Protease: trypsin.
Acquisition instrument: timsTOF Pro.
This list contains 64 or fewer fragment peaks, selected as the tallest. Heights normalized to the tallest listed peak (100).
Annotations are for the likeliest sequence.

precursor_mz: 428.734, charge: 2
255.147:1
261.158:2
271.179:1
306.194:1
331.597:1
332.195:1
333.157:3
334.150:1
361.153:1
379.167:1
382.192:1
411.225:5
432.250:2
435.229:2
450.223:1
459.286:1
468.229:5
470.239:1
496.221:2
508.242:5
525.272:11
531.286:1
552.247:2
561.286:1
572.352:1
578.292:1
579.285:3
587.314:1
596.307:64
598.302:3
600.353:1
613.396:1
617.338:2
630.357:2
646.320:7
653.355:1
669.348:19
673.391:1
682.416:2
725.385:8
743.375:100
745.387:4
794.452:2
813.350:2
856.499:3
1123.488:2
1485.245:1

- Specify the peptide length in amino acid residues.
  Its length is 7 residues.

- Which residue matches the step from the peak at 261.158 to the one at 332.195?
  With a residue mass of 71.037, alanine (A) matches the gap of 71.037.

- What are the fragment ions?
  * 411.225 = y3 +YTK
* 525.272 = y4 +N
* 596.307 = y5 +A
* 743.375 = y6 +F
* 261.158 = b2 +IF
* 332.195 = b3 +A
* 508.242 = y4-NH3
* 578.292 = y5-H2O
* 579.285 = y5-NH3
* 333.157 = internal FAN
* 496.221 = internal FANY

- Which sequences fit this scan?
  - IFANYTK [98%]

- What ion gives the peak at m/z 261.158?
  It is b2 at m/z 261.158: the first 2 residues (IF), charge 1+.

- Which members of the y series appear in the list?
  y3, y4, y5 and y6.